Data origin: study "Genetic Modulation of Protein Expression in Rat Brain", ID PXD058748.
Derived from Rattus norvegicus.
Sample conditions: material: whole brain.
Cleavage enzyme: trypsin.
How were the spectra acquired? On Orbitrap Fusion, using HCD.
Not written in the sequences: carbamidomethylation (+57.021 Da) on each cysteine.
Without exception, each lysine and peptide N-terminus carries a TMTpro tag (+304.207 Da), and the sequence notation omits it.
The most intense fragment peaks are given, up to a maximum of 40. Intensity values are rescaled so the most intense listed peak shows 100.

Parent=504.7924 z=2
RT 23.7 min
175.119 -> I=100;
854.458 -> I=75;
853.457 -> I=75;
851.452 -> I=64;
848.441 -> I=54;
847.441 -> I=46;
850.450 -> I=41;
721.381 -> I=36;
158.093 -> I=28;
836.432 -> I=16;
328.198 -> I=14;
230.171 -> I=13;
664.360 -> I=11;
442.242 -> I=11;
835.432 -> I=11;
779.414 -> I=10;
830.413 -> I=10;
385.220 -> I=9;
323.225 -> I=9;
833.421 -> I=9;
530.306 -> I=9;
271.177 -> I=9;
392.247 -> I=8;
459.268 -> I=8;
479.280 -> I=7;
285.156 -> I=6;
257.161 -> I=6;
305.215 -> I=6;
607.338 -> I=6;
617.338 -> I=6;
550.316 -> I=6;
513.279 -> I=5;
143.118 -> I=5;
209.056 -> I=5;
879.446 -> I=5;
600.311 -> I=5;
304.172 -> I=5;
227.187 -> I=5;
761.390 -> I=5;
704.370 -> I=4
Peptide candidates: {"SSAGGGLR": 0.99}
PTMs: only the fixed ones; Share of listed intensity explained: 38%; Bond coverage: 7 of 7; Protein's organism: Rattus norvegicus; Residues whose order the peaks leave open: none
Assigned peaks:
y1: 175.12
y5: 459.27
y6: 530.31
y7: 617.34
b1: 392.25
b2: 479.28
b3: 550.32
b4: 607.34
b5: 664.36
b6: 721.38
y1-NH3: 158.09
y2-NH3: 271.18
y3-NH3: 328.20
y4-NH3: 385.22
y5-NH3: 442.24
y6-NH3: 513.28
y7-NH3: 600.31
int. GGGL: 285.16
tag ion: 305.22